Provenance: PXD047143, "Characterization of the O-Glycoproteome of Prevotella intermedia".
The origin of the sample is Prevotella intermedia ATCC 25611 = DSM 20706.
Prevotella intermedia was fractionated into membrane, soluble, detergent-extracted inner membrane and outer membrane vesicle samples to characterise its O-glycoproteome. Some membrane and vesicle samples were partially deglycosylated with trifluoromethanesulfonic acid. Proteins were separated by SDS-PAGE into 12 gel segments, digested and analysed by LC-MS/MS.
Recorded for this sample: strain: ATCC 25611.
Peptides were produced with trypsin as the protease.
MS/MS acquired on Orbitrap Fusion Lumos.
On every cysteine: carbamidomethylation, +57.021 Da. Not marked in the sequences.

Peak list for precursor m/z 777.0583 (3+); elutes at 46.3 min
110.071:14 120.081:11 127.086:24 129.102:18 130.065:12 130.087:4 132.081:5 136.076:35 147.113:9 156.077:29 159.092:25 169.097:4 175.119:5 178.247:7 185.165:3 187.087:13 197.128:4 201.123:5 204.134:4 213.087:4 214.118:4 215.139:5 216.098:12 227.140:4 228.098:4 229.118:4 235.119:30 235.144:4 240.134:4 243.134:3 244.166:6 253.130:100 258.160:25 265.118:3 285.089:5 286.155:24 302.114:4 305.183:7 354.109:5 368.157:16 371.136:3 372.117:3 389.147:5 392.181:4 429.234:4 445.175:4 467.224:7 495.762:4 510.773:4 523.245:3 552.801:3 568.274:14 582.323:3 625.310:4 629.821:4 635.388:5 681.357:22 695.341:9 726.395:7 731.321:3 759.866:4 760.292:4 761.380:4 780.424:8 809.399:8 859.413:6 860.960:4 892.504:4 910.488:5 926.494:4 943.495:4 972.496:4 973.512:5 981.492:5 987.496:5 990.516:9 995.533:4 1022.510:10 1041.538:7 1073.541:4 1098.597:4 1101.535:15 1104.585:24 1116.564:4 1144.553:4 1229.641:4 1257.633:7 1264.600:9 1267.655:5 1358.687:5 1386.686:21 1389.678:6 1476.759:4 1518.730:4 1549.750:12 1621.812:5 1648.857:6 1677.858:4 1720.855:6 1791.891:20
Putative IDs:
1. VWAGNARPEYLEYVITVDPH	secure
Modified residues: none
Share of listed intensity explained: 51%
Measured neutral mass: 2328.153 Da
Stretches of unproven order: V1-W2, A3-E9
Fragment assignments: 110.071 = immonium H, 136.076 = immonium Y, 156.077 = y1, 159.092 = immonium W, 197.128 = internal IT-H2O, 201.123 = internal TV, 213.087 = internal DP, 215.139 = internal IT, 235.119 = y2-H2O, 243.134 = internal LE, 253.130 = y2, 258.160 = a2, 286.155 = b2, 368.157 = y3, 392.181 = internal EYV, 429.234 = internal ITVD, 467.224 = y4, 568.274 = y5, 681.357 = y6, 780.424 = y7, 943.495 = y8, 972.496 = b17-H2O^2+, 981.492 = b9, 1022.510 = y18^2+, 1116.564 = a10, 1144.553 = b10, 1229.641 = a11, 1257.633 = b11, 1358.687 = a12, 1386.686 = b12, 1549.750 = b13